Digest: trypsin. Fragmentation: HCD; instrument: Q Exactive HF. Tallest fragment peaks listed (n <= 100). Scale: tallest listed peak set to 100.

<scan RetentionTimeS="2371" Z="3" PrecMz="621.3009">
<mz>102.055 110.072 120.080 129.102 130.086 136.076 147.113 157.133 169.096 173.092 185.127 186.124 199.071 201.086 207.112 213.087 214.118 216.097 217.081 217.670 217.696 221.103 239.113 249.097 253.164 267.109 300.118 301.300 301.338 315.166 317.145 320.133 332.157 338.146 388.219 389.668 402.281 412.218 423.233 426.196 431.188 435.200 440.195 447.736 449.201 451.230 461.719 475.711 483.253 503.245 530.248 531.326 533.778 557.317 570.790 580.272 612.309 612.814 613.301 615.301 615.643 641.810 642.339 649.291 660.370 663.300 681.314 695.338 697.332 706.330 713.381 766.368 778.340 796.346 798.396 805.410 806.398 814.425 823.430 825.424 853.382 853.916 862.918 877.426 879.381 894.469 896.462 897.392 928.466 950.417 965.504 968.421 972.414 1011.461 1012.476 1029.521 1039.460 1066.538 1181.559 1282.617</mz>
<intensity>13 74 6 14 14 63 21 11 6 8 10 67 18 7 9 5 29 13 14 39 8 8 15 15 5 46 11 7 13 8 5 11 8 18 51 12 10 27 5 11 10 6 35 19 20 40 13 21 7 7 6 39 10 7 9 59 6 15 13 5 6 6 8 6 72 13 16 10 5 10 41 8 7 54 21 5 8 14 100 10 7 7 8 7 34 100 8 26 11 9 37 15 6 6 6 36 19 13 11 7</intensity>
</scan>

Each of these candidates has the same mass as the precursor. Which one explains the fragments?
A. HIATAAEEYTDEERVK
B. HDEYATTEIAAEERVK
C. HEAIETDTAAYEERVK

C

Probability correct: 99%
Peak identities: y1 +K 147.113, y3 +RV 402.281, y4 +E 531.326, y5 +E 660.370, y6 +Y 823.430, y6^2+ 412.218, y7 +A 894.469, y7^2+ 447.736, y8 +A 965.504, y8^2+ 483.253, y9 +T 1066.538, y9^2+ 533.778, y10 +D 1181.559, y11 +T 1282.617, y11^2+ 641.810, y12^2+ +E 706.330, y14^2+ +AI 798.396, y15^2+ +E 862.918, b2 +HE 267.109, b3 +A 338.146, b4 +I 451.230, b5 +E 580.272, b6 +T 681.314, b7 +D 796.346, b8 +T 897.392, b8^2+ 449.201, b9 +A 968.421, b10 +A 1039.460, y1-H2O 129.102, y1-NH3 130.086, y6-H2O 805.410, y6-NH3 806.398, y7-NH3 877.426, y12-H2O^2+ 697.332, y15-H2O^2+ 853.916, b2-H2O 249.097, b3-H2O 320.133, b6-H2O 663.300, b6-H2O^2+ 332.157, b7-H2O 778.340, b7-H2O^2+ 389.668, b8-H2O 879.381, b8-H2O^2+ 440.195, b9-H2O 950.417, b9-H2O^2+ 475.711, a2 239.113, a4 423.233, precursor-H2O^3+ 615.301, int. AI-CO 157.133, int. TA 173.092, int. AI 185.127, int. TD-H2O 199.071, int. EA 201.086, int. TD 217.081, imm. E 102.055, imm. H 110.072, imm. Y 136.076
Probable second peptide in the scan: NVTNTPIDPSGK (2+), giving b2 214.118, b3 315.166, y4 388.219, y5 503.245, y7 713.381, y8 814.425, y9 928.466, y10 1029.521